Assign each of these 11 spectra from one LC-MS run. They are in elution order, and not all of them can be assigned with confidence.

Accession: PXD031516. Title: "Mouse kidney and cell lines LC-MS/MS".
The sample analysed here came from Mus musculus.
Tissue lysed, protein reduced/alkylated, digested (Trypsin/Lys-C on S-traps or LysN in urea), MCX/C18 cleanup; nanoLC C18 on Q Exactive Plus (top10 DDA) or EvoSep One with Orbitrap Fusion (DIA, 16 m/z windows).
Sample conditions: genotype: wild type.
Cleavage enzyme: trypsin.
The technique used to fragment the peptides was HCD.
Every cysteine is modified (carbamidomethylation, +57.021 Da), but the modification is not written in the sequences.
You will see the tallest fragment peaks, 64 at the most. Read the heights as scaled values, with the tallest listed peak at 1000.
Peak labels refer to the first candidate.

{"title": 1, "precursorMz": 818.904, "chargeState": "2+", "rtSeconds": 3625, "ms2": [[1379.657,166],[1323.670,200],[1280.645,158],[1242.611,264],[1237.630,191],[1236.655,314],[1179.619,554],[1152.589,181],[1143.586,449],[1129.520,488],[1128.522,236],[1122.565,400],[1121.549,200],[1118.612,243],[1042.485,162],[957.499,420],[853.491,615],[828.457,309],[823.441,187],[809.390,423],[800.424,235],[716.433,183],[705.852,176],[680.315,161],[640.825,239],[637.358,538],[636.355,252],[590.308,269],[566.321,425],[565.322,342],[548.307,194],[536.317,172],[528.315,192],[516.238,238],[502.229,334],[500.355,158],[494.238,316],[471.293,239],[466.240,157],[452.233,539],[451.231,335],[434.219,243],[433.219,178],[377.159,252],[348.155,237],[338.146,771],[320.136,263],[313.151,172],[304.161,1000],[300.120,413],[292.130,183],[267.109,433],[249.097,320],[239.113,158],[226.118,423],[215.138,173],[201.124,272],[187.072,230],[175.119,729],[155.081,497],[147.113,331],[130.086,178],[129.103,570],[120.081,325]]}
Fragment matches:
mz,ion
175.119,y1 +R
304.161,y2 +E
516.238,y4 +PD
828.457,y7 +ALK
957.499,y8 +E
1143.586,y9 +W
1280.645,y10 +H
640.825,y10^2+
494.238,b4
680.315,b5 +W
201.124,a2
466.240,a4
Best match: DIQHWEALKPDER (confidence 90%)
Cleavages seen: 7 of 12; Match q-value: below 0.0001; Taxon: Mus musculus; Precursor neutral mass: 1635.793 Da

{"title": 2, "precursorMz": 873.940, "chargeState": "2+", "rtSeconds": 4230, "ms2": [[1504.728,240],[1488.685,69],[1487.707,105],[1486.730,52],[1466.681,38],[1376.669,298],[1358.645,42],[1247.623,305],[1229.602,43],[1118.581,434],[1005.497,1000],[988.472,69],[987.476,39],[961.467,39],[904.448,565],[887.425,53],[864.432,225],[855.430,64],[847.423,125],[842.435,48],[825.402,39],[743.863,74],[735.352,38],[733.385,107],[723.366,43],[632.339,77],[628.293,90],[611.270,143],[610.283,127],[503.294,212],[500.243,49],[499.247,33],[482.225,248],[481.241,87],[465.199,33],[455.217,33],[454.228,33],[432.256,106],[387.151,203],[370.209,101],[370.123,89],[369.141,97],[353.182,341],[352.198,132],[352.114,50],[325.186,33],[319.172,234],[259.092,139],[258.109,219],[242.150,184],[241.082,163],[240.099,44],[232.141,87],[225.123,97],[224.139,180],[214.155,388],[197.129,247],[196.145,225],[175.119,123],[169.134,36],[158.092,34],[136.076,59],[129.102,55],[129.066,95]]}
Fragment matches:
mz,ion
175.119,y1 +R
232.141,y2 +G
319.172,y3 +S
432.256,y4 +L
503.294,y5 +A
632.339,y6 +E
733.385,y7 +T
847.423,y8 +N
904.448,y9 +G
1005.497,y10 +T
1118.581,y11 +I
1247.623,y12 +E
1376.669,y13 +E
1504.728,y14 +Q
242.150,b2 +QI
370.209,b3 +Q
499.247,b4 +E
628.293,b5 +E
158.092,y1-NH3
887.425,y9-NH3
988.472,y10-NH3
1229.602,y12-H2O
1358.645,y13-H2O
1487.707,y14-NH3
743.863,y14-H2O^2+
224.139,b2-H2O
225.123,b2-NH3
352.198,b3-H2O
353.182,b3-NH3
481.241,b4-H2O
482.225,b4-NH3
610.283,b5-H2O
611.270,b5-NH3
723.366,b6-H2O
825.402,b7-NH3
214.155,a2
864.432,precursor-H2O^2+
240.099,internal QE-H2O
241.082,internal EE-H2O
258.109,internal QE
259.092,internal EE
369.141,internal QEE-H2O
387.151,internal QEE
Best match: QIQEEITGNTEALSGR with an M+1 precursor (confidence 90%)
Cleavages seen: 14 of 15; Precursor neutral mass: 1745.865 Da (M+1 peak)

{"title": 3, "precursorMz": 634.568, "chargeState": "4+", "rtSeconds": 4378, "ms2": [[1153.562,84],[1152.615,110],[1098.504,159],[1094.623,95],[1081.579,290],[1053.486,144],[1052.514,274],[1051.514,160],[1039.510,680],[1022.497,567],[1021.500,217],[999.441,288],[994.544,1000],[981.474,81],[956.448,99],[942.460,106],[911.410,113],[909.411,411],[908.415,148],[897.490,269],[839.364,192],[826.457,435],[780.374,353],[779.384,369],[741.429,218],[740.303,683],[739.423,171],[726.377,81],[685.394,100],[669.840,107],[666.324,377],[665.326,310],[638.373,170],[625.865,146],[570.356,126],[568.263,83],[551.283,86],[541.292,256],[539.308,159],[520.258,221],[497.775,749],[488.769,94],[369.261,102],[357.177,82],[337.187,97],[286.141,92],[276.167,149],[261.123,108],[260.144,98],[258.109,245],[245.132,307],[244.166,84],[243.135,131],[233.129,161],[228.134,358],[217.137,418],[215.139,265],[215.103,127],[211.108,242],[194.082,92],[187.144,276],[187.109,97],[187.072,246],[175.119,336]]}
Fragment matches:
mz,ion
175.119,y1 +R
539.308,y4 +NHL
638.373,y5 +V
739.423,y6 +T
826.457,y7 +S
897.490,y8 +A
994.544,y9 +P
497.775,y9^2+
1081.579,y10 +S
541.292,y10^2+
1152.615,y11 +A
669.840,y13^2+ +DA
551.283,y16^3+ +DVV
260.144,b2 +MK
999.441,b10
1098.504,b11 +V
488.769,y9-H2O^2+
258.109,internal DAA
286.141,internal VDA
337.187,internal PPAA
357.177,internal VDAA
Best match: MKPPAACAGDVVDAASPASTVNHLR (confidence 99%)
Cleavages seen: 14 of 24; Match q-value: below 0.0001; Taxon: Mus musculus; Precursor neutral mass: 2534.243 Da

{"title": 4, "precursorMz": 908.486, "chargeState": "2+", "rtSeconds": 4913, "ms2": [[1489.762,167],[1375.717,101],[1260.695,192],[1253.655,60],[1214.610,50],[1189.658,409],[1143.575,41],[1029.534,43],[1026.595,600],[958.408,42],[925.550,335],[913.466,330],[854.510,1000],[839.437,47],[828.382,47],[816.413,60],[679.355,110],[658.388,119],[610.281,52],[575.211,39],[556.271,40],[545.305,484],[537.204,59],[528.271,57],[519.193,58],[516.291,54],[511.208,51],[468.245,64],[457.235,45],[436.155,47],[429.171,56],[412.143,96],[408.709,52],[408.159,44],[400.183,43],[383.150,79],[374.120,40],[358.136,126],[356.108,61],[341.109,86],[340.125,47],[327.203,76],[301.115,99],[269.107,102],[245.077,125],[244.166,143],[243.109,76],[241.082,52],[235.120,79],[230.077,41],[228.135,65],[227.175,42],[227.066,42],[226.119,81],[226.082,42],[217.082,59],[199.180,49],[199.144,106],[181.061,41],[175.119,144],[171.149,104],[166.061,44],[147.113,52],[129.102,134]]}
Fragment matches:
mz,ion
175.119,y1 +R
545.305,y5
658.388,y6 +L
854.510,y8 +PV
925.550,y9 +A
1026.595,y10 +T
1189.658,y11 +Y
1260.695,y12 +A
1375.717,y13 +D
1489.762,y14 +N
199.144,b2 +VV
327.203,b3 +Q
556.271,b5 +ND
679.355,y13-H2O^2+
610.281,b6-NH3
1253.655,b12-H2O
171.149,a2
228.135,internal VQ
230.077,internal ND
243.109,internal QN
301.115,internal NDA
358.136,internal QND
429.171,internal QNDA
Best match: VVQNDAYTAPVLPSSVR (confidence 99%)
Cleavages seen: 11 of 16; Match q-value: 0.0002; Taxon: Mus musculus; Precursor neutral mass: 1814.957 Da

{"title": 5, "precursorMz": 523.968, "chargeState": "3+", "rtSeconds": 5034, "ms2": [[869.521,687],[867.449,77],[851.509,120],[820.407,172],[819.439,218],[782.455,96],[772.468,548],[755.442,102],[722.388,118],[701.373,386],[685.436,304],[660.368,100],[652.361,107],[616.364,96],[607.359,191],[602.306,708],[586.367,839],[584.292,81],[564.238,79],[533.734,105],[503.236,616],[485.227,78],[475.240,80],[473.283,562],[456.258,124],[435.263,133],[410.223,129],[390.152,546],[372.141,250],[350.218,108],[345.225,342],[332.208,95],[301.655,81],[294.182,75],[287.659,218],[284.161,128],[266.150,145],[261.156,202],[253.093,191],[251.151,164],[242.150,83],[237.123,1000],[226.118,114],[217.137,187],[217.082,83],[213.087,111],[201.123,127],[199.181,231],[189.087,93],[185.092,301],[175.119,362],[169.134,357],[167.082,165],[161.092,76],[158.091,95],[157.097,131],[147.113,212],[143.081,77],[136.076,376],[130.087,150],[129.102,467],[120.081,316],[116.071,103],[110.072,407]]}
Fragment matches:
mz,ion
175.119,y1 +R
345.225,y3 +GL
473.283,y4 +Q
586.367,y5 +L
685.436,y6 +V
772.468,y7 +S
869.521,y8 +P
435.263,y8^2+
253.093,b2 +DH
390.152,b3 +H
503.236,b4 +L
602.306,b5 +V
301.655,b5^2+
701.373,b6 +V
158.091,y1-NH3
456.258,y4-NH3
755.442,y7-NH3
851.509,y8-H2O
372.141,b3-H2O
485.227,b4-H2O
584.292,b5-H2O
867.449,b8-H2O
475.240,a4
157.097,internal PS-CO
167.082,internal PS-H2O
185.092,internal PS
242.150,internal LQ
251.151,internal HL
266.150,internal VPS-H2O
284.161,internal VPS
350.218,internal HLV
110.072,H immonium
Best match: DHHLVVPSVLQGLR (confidence 99%)
Cleavages seen: 11 of 13; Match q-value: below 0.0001; Taxon: Mus musculus; Precursor neutral mass: 1568.882 Da

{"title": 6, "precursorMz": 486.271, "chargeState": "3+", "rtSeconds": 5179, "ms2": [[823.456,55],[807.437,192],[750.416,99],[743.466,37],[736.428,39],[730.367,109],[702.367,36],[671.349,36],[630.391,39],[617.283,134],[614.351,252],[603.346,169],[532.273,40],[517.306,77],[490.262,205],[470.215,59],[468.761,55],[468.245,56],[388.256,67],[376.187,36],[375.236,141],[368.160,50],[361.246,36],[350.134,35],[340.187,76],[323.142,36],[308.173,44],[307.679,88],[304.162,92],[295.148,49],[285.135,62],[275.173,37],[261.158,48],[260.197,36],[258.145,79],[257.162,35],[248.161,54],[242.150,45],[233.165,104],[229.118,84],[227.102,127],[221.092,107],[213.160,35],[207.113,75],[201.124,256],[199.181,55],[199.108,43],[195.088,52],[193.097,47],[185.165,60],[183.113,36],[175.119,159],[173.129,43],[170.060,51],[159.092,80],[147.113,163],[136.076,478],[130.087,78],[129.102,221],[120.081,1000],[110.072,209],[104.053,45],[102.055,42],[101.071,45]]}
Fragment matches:
mz,ion
147.113,y1 +K
275.173,y2 +Q
388.256,y3 +L
614.351,y5 +PE
307.679,y5^2+
285.135,b2 +FH
470.215,b4 +GQ
617.283,b5 +F
730.367,b6 +L
129.102,y1-H2O
130.087,y1-NH3
257.162,y2-H2O
258.145,y2-NH3
702.367,a6
340.187,internal LPE
468.245,internal PELQ
101.071,Q immonium
102.055,E immonium
110.072,H immonium
120.081,F immonium
Best match: FHGQFLLPELQK (confidence 99%)
Cleavages seen: 8 of 11; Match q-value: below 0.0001; Taxon: Mus musculus; Precursor neutral mass: 1455.791 Da

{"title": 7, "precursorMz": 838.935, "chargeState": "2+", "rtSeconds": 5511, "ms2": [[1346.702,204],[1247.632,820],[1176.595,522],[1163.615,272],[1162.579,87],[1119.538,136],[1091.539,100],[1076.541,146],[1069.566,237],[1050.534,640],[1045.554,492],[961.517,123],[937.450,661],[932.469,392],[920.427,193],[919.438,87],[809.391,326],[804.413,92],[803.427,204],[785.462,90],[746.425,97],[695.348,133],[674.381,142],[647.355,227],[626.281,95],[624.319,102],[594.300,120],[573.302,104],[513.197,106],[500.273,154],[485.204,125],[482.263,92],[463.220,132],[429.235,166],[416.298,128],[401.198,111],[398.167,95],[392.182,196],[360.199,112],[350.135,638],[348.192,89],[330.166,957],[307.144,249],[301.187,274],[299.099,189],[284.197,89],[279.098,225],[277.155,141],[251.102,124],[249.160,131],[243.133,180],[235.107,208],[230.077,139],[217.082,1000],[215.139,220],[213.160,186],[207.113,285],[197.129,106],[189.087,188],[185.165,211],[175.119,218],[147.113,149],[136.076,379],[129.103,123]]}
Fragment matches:
mz,ion
147.113,y1 +K
307.144,y2 +C
647.355,y6
746.425,y7 +V
961.517,y9 +SQ
1076.541,y10 +D
243.133,b2 +LE
401.198,b4 +GT
129.103,y1-H2O
573.302,y5-NH3
429.235,y8-NH3^2+
215.139,a2
Best match: LEGTSLDSQVGGLICK (confidence 90%)
Cleavages seen: 8 of 15; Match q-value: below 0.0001; Precursor neutral mass: 1675.855 Da
Probable co-eluting peptide: SELVAMLEEEELRK (2+, m/z 838.43): b2 217.082, b3 330.166, y3 416.298, b5 500.273, y5 674.381, y6 803.427, y7 932.469, y8 1045.554, y9 1176.595, y10 1247.632, y11 1346.702

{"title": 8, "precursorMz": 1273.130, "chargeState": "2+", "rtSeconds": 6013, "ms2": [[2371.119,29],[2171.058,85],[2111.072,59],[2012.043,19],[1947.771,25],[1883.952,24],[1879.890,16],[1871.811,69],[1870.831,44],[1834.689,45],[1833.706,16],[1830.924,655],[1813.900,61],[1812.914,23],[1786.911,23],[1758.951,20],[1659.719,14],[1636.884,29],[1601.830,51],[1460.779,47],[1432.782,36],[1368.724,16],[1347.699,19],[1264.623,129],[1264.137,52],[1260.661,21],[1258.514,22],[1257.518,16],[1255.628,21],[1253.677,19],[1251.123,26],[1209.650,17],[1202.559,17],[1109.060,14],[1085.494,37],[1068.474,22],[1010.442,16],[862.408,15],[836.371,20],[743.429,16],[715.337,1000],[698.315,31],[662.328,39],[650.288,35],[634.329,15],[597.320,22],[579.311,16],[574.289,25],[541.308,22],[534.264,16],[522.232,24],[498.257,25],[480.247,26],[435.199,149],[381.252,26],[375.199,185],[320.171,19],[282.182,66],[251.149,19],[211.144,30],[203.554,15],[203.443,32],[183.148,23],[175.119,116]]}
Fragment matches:
mz,ion
175.119,y1 +R
375.199,y3 +AE
715.337,y6 +PQD
1085.494,y10
1786.911,y17
1883.952,y18 +P
2111.072,y21 +VGA
320.171,b2 +RY
435.199,b3 +D
534.264,b4 +V
662.328,b6 +GA
1260.661,b12
1347.699,b13 +S
1460.779,b14 +L
1830.924,b18
2171.058,b21 +PQD
2371.119,b23 +AE
698.315,y6-NH3
1068.474,y10-NH3
1812.914,b18-H2O
1813.900,b18-NH3
634.329,a6
1432.782,a14
1264.137,precursor-H2O^2+
1264.623,precursor-NH3^2+
183.148,internal LP-CO
211.144,internal LP
Best match: RYDVGAPSSITISLPGTDPQDAER (confidence 90%)
Cleavages seen: 11 of 23; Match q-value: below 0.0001; Taxon: Mus musculus; Precursor neutral mass: 2544.245 Da
Probable co-eluting peptide: SEPLAVLSCEEASCSSWGACGASK (2+, m/z 1272.05): b5 498.257, y5 522.232, y8 836.371, y10 1010.442

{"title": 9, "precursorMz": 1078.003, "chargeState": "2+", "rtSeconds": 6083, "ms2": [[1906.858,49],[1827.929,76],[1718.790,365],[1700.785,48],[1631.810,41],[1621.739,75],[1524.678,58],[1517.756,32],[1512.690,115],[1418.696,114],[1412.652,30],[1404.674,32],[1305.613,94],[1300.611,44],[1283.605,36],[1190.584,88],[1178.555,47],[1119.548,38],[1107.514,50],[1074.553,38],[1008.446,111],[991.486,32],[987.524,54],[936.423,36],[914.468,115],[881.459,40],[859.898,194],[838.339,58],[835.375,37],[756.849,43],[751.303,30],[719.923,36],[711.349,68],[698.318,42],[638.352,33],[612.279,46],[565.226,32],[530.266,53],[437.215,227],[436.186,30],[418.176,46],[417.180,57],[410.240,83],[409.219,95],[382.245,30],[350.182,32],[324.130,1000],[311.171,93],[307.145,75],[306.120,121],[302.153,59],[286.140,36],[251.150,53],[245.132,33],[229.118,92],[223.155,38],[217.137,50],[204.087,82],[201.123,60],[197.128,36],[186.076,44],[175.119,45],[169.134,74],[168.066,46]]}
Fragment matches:
mz,ion
307.145,y2 +CK
436.186,y3 +E
565.226,y4 +E
751.303,y5 +W
838.339,y6 +S
1008.446,y8 +GL
1107.514,y9 +V
1178.555,y10 +A
1524.678,y14
1621.739,y15 +P
1718.790,y16 +P
859.898,y16^2+
324.130,b3 +DAH
437.215,b4 +L
418.176,y3-H2O
1700.785,y16-H2O
306.120,b3-H2O
409.219,a4
201.123,internal LS
223.155,internal HL-CO
251.150,internal HL
Best match: DAHLPPGSMAAVGLSWEECK (confidence 99%)
Cleavages seen: 12 of 19; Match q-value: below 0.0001; Taxon: Mus musculus; Precursor neutral mass: 2153.991 Da

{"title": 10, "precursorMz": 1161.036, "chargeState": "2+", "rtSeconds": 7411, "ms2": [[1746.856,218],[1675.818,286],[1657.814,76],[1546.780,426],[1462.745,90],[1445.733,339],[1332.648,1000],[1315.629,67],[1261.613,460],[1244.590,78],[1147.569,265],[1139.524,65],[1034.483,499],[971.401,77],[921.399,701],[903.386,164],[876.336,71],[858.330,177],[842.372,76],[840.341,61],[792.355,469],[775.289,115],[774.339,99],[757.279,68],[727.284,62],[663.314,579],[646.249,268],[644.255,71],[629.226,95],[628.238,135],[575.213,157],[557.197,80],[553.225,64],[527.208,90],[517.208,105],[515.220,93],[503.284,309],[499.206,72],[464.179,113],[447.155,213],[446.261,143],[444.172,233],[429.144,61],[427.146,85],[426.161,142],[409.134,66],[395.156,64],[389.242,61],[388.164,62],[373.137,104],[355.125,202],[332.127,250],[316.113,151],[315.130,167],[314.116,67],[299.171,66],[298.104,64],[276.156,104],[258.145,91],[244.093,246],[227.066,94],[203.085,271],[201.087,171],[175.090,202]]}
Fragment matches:
mz,ion
276.156,y2 +EK
389.242,y3 +L
446.261,y4 +G
503.284,y5 +G
663.314,y6 +C
792.355,y7 +E
921.399,y8 +E
1034.483,y9 +I
1147.569,y10 +L
1261.613,y11 +N
1332.648,y12 +A
1445.733,y13 +I
1546.780,y14 +T
1675.818,y15 +E
1746.856,y16 +A
203.085,b2 +MA
332.127,b3 +E
447.155,b4 +D
575.213,b5 +Q
646.249,b6 +A
775.289,b7 +E
876.336,b8 +T
258.145,y2-H2O
774.339,y7-H2O
903.386,y8-H2O
1244.590,y11-NH3
1315.629,y12-NH3
1657.814,y15-H2O
314.116,b3-H2O
429.144,b4-H2O
557.197,b5-H2O
628.238,b6-H2O
629.226,b6-NH3
757.279,b7-H2O
858.330,b8-H2O
175.090,a2
201.087,internal AE
244.093,internal DQ
298.104,internal AED-H2O
299.171,internal IAN
315.130,internal DQA
316.113,internal AED
355.125,internal EDQ-H2O
373.137,internal EDQ
388.164,internal CGGL
444.172,internal AEDQ
Best match: MAEDQAETIANLIEECGGLEK (confidence 99%)
Cleavages seen: 18 of 20; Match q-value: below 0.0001; Taxon: Mus musculus; Precursor neutral mass: 2320.057 Da

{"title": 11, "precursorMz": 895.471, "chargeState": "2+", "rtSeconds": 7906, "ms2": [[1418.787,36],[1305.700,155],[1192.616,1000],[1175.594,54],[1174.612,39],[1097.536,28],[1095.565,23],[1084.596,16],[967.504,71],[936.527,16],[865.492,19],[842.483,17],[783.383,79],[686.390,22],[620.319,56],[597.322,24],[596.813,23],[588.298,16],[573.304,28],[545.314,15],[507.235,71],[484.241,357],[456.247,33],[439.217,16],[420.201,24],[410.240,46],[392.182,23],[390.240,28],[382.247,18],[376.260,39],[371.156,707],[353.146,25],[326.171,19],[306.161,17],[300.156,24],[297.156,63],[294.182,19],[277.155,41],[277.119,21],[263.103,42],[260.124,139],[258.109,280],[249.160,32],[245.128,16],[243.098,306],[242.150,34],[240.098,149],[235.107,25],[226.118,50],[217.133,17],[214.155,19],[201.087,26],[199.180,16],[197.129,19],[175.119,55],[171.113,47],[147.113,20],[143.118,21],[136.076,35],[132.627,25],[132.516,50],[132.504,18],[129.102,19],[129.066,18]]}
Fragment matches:
mz,ion
175.119,y1 +R
967.504,y8
1192.616,y10 +QP
596.813,y10^2+
1305.700,y11 +L
258.109,b2 +EQ
1175.594,b10
588.298,b10^2+
1174.612,y10-H2O
240.098,b2-H2O
Best match: EQQVLQPSHQIQAQR (confidence 70%) or EQQVLPQSHQIQAQR (confidence 15%) or other (confidence 15%)
Precursor neutral mass: 1788.927 Da